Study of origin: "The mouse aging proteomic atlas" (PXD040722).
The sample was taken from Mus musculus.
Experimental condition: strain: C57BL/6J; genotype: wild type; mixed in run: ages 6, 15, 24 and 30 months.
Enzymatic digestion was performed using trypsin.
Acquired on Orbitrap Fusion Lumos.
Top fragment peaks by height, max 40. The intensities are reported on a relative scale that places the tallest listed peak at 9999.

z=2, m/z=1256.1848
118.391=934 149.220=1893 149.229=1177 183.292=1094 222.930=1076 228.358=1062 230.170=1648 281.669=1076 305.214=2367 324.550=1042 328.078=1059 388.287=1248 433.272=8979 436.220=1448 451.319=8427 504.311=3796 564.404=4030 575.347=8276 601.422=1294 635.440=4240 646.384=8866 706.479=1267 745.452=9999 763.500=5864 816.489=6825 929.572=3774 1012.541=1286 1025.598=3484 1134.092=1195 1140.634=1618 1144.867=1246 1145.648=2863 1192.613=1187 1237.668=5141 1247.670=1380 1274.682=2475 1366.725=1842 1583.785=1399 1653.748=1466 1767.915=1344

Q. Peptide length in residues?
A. 19 residues.

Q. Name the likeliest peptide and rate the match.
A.
* [+304.2071]-QAAAVALTDEPDFDGAALK[+304.2071] | high

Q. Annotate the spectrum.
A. 305.214: tag ion; 433.272: b1; 451.319: y1; 504.311: b2; 564.404: y2; 575.347: b3; 635.440: y3; 646.384: b4; 706.479: y4; 745.452: b5; 763.500: y5; 816.489: b6; 929.572: b7; 1025.598: y7; 1145.648: b9; 1237.668: y9; 1247.670: p-NH3++; 1274.682: b10; 1366.725: y10

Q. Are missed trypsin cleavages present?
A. Missed cleavages: none.

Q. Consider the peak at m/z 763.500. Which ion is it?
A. Ion: y5. m/z: 763.500. Corresponds to the last 5 residues (GAALK), charge 1+.

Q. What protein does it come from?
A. Something about silencing protein 10 (Utp3, Q9JI13), residues 349 to 367.